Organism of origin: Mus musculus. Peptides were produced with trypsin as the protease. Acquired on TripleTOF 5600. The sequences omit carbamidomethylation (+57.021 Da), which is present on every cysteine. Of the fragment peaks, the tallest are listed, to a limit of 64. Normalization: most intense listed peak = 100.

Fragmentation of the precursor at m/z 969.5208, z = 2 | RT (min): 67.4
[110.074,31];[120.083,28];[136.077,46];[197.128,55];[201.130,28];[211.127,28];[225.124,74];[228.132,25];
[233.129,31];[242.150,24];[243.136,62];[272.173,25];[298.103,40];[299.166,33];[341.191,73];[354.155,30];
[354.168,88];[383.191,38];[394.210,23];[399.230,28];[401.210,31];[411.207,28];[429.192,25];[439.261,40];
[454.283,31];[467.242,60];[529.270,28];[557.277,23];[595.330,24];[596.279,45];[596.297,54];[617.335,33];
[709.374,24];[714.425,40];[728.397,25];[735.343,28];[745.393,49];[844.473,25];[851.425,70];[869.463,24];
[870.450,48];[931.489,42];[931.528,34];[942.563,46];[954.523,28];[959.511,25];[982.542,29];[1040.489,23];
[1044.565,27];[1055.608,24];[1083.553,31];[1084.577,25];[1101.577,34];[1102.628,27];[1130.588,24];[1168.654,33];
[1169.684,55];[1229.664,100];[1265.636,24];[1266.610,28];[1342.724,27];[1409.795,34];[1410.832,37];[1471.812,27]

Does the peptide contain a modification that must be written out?
Yes. Modification(s): cyclisation to pyroglutamate on the N-terminus.

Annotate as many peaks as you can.
341.19 y3
454.28 y4
617.34 y5
745.39 y6
844.47 y7
931.49 y8
1044.57 y9
1229.66 y11
1342.72 y12
1471.81 y13
225.12 b2
354.17 b3
467.24 b4
596.30 b5
709.37 b6
197.13 a2
110.07 H immonium
136.08 Y immonium

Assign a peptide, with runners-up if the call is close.
[Gln->pyro-Glu]-QLELEIGQLSVQYLHGK
Assignment confidence: confident, 99%
Other contenders: n/a

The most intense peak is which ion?
That's y11 at m/z 1229.664, in other words the last 11 residues (GQLSVQYLHGK), charge 1+.